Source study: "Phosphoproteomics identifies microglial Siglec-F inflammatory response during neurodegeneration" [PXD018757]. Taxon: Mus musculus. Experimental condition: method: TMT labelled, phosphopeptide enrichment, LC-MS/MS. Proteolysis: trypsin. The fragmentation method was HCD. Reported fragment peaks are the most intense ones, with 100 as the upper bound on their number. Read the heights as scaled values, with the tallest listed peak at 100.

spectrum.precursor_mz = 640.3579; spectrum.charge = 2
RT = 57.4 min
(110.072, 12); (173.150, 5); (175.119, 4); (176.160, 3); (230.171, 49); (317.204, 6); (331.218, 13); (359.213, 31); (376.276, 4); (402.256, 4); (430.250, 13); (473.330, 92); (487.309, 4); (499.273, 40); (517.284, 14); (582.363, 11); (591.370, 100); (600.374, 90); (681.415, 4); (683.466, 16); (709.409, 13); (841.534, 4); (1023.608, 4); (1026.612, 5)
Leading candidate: (+229.16)-EAS(+79.97)PLPK(+229.16), 99%
Modifications: a TMT 6/10/11-plex tag on the N-terminus, phosphorylation on S3 and a TMT 6/10/11-plex tag on K7
Mass error: +1.7 ppm
Matched intensity: 69%
Cleavages seen: 5 of 6
Measured neutral mass: 1278.701 Da
Marked peaks:
230.171  tag ion
331.218  a1
359.213  b1
376.276  y1
402.256  a2
430.250  b2
473.330  y2
499.273  b3-H3PO4
591.370  p-H3PO4²⁺
683.466  y4
709.409  b5-H3PO4